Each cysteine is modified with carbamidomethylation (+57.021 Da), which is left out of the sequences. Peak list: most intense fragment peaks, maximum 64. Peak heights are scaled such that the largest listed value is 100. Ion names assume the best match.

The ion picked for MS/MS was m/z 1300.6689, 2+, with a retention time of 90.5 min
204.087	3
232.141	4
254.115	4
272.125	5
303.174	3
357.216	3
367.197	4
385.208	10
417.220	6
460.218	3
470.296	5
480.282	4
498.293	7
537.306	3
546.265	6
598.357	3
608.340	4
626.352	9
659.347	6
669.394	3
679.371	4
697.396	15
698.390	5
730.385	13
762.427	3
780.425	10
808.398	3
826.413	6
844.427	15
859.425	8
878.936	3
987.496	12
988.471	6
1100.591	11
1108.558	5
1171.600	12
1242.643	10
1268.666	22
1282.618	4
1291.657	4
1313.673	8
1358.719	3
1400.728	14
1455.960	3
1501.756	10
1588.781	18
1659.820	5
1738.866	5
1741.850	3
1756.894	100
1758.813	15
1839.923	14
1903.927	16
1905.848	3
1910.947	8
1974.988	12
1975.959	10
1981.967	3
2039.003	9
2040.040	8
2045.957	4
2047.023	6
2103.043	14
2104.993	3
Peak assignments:
232.141,y2
303.174,y3
417.220,y4
546.265,y5
659.347,y6
730.385,y7
859.425,y8
987.496,y9
1100.591,y10
1171.600,y11
1242.643,y12
1313.673,y13
1400.728,y14
1501.756,y15
1588.781,y16
1659.820,y17
1756.894,y18
878.936,y18^2
1903.927,y19
1974.988,y20
2045.957,y21
2103.043,y22
1108.558,y23^2
272.125,b3
385.208,b4
498.293,b5
626.352,b7
697.396,b8
844.427,b9
1741.850,b19
1738.866,y18-18
1839.923,y19-64
1910.947,y20-64
254.115,b3-18
367.197,b4-18
480.282,b5-18
537.306,b6-18
608.340,b7-18
679.371,b8-18
780.425,b9-64
826.413,b9-18
357.216,a4
470.296,a5
598.357,a7
669.394,a8
1291.657,p-18^2
Top hit: PSSLLGAAM(ox)PASTSAAALQEALENAGR [80%]; alternatively SPSLLGAAM(ox)PASTSAAALQEALENAGR [5%]
These differ by one swap of neighbours.

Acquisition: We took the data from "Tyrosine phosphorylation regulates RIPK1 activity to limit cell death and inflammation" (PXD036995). The sample is from Homo sapiens. Conditions of this sample: strain: HEK293T; material: cells; genotype: overexpression of Flag-tagged human RIPK1; treatment: anti-Flag pull-down of Flag-RIPK1; extract: anti-Flag immunoprecipitate, in-gel tryptic digest. The digest was prepared with trypsin. Spectra were recorded on Orbitrap Fusion using HCD fragmentation.